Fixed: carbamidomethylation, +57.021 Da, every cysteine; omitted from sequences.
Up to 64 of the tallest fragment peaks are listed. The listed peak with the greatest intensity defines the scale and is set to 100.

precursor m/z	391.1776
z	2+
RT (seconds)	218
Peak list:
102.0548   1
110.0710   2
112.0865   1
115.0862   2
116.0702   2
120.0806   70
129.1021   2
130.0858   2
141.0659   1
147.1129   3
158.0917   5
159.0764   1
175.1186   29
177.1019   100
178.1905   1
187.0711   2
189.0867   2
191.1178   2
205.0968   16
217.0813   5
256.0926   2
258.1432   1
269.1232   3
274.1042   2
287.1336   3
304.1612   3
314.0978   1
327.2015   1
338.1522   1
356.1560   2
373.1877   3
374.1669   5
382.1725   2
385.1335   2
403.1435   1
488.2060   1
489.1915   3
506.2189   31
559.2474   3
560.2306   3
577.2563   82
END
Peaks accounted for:
y1 175.1186
y2 304.1612
y4 506.2189
y5 577.2563
b2 205.0968
y1-NH3 158.0917
y2-NH3 287.1336
y3-NH3 374.1669
y4-H2O 488.2060
y4-NH3 489.1915
y5-H2O 559.2474
y5-NH3 560.2306
a2 177.1019
prec-H2O 2+ 382.1725
internal AD-CO 159.0764
internal AD 187.0711
internal SE-CO 189.0867
internal SE 217.0813
internal ADS-H2O 256.0926
internal ADS 274.1042
internal ADSE 403.1435
imm. E 102.0548
imm. R-NH3 112.0865
imm. F 120.0806
Plausible peptides:
  GFADSER 0.90
Calculated mass: 780.3402 Da
Precursor mass error: +0.5 ppm
Backbone bonds with an ion: 4 of 6
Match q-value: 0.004
Residues whose order the peaks leave open: G1-F2, D4-S5

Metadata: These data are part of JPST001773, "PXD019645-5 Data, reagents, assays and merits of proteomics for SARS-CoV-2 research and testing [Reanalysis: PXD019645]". Cleavage enzyme: trypsin. Acquisition was done on Orbitrap Fusion Lumos.